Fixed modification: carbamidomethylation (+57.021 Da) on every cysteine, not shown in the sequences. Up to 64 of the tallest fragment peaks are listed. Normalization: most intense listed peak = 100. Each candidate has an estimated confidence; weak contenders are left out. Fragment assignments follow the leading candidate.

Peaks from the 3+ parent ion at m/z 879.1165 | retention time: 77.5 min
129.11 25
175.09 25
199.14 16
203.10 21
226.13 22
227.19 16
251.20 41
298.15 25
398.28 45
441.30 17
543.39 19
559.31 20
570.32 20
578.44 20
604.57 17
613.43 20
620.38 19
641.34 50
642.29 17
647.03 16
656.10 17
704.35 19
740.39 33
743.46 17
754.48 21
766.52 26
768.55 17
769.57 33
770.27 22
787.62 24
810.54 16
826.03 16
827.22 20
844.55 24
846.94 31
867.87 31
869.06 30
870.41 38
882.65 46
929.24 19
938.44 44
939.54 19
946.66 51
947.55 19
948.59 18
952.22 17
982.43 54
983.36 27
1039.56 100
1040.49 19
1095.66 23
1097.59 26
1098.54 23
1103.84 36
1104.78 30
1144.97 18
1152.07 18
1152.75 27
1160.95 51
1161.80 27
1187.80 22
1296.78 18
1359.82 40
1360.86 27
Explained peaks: [(441.30, "y3 +HER"), (570.32, "y4 +E"), (641.34, "y5 +A"), (740.39, "y6 +V"), (982.43, "y8 +EL"), (1097.59, "y9 +D"), (613.43, "y10++ +K"), (1296.78, "y11 +A"), (769.57, "y13++ +LQ"), (826.03, "y14++ +L"), (882.65, "y15++ +L"), (946.66, "y16++ +Q"), (1103.84, "y19++ +ENA"), (1160.95, "y20++ +N"), (203.10, "b2 +DS"), (559.31, "b5 +LNE"), (770.27, "b14++"), (298.15, "b3-H2O"), (175.09, "y1 or a2"), (642.29, "y5 isotope"), (983.36, "y8 isotope")]
Candidate peptides: {"DSLNENAQLLLQAKDELVAEHER": 0.99}
Theoretical neutral mass: 2634.3249 Da
Precursor error: +1.0 ppm
Backbone bonds with an ion: 16 of 22
Source protein: PH domain-containing protein (TGME49_208340, S8GKP6)
Taxon: Toxoplasma gondii
Order taken from the database: D1-S2, N6-A7, L11-Q12, E16-L17, H21-R23

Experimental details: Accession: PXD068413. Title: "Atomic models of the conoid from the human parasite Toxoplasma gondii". Origin (species): Toxoplasma gondii. Protein digestion was performed with trypsin. Data were collected on Orbitrap Eclipse. MS2 resolution: low (0.5 m/z tolerance).